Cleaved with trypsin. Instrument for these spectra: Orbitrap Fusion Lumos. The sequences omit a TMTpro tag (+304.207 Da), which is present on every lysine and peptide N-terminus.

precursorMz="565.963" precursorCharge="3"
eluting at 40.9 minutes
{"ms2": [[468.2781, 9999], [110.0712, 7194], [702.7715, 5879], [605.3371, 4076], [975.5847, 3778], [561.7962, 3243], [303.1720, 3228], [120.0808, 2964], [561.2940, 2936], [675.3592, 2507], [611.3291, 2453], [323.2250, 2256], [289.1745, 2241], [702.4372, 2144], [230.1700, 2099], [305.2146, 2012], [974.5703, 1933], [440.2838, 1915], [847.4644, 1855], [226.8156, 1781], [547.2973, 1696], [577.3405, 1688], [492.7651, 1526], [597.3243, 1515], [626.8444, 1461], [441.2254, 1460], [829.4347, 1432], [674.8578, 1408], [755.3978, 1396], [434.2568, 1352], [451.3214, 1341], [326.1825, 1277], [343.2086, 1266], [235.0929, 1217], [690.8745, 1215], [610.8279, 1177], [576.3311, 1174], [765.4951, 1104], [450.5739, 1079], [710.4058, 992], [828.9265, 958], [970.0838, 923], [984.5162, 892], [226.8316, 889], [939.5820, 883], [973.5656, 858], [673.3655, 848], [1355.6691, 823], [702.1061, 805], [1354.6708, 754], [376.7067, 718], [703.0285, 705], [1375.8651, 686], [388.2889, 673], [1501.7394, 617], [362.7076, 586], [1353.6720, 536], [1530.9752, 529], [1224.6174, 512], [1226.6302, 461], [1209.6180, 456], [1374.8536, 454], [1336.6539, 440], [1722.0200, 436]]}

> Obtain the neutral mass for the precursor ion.
In daltons, 1694.867, from (m/z − 1.00728) × 3.

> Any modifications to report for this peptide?
None.

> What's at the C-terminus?
It is aspartate (D).

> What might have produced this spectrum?
YELHHHVQITD - high, 99%

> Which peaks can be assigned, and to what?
{"110.0712": "imm(H)", "235.0929": "y2", "305.2146": "intact tag", "440.2838": "a1", "468.2781": "b1", "492.7651": "b5++", "561.2940": "b6++", "561.7962": "b6++ isotope", "597.3243": "b2", "610.8279": "b7++", "674.8578": "b8++", "710.4058": "b3", "847.4644": "b4", "984.5162": "b5"}

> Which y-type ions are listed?
y2.